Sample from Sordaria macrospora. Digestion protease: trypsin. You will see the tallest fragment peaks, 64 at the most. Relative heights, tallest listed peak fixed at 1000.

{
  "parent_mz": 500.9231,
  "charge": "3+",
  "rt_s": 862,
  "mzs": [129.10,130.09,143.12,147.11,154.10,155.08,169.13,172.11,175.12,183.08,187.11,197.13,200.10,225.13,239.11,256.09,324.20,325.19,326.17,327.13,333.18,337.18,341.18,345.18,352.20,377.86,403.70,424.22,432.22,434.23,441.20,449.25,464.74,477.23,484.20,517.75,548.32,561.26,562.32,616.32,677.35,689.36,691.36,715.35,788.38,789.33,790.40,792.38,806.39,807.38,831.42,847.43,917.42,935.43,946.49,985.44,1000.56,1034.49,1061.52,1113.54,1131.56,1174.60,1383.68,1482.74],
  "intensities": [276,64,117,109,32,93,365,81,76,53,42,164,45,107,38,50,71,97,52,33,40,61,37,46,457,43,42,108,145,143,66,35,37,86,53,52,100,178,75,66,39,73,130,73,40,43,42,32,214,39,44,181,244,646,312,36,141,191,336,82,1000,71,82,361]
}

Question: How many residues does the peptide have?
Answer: The peptide is 14 residues long.

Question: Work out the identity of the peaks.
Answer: 129.10 y1-H2O, 130.09 y1-NH3, 147.11 y1, 169.13 int. PV-CO, 172.11 a2, 183.08 b2-NH3, 197.13 int. PV, 200.10 b2, 239.11 b3-H2O, 326.17 int. PVE, 333.18 y3, 337.18 y6-H2O++, 352.20 b4-H2O, 403.70 y7++, 434.23 y4, 441.20 int. PVED, 449.25 b5-H2O, 517.75 y9++, 548.32 b6-H2O, 562.32 y5, 691.36 y6, 788.38 y7-H2O, 792.38 b8-H2O, 806.39 y7, 917.42 y8-H2O, 935.43 y8, 1034.49 y9, 1113.54 y10-H2O, 1131.56 y10

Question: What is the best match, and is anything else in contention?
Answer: QAGLPVEDEKTGEK (confidence 99%)

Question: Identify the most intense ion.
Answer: The ion y10 gives the peak at m/z 1131.56; it corresponds to the last 10 residues (PVEDEKTGEK), charge 1+.